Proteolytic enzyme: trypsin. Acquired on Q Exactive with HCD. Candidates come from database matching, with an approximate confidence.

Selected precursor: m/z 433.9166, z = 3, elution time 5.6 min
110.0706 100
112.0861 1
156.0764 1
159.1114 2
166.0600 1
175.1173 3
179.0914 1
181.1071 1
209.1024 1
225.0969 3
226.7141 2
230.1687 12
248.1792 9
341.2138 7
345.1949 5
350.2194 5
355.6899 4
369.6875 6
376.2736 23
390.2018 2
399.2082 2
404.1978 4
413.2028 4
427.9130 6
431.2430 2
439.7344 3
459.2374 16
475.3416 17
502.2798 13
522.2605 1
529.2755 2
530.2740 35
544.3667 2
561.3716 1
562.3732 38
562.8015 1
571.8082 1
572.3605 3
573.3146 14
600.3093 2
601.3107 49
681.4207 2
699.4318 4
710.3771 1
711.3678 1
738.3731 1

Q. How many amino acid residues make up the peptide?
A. Residues: 8.

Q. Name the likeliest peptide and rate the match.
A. [+229.1629]-DNAAHSVK[+229.1629]
Posterior probability: 0.99

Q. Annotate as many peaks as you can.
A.
  110.07 immonium H
  601.31 b4
  562.37 y3
  530.27 b3
  376.27 y1
  475.34 y2
  459.24 b2
  573.31 a4
  502.28 a3
  230.17 whole tag
  341.21 y4-H2O++
  369.69 b5++
  427.91 p-H2O+++
  350.22 y4++
  345.19 b1
  404.20 b6-H2O++
  413.20 b6++
  699.43 y4
  225.10 internal HS
  681.42 y4-H2O
  431.24 a2
  544.37 y3-H2O
  209.10 internal AH
  181.11 internal AH-CO
  710.38 a5
  738.37 b5

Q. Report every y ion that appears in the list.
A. y1, y2, y3 and y4.

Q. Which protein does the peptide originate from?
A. Threonine--tRNA ligase, mitochondrial 1 (THRRS, O04630), residues 685 to 692; it is shared, with other genes numbering 3.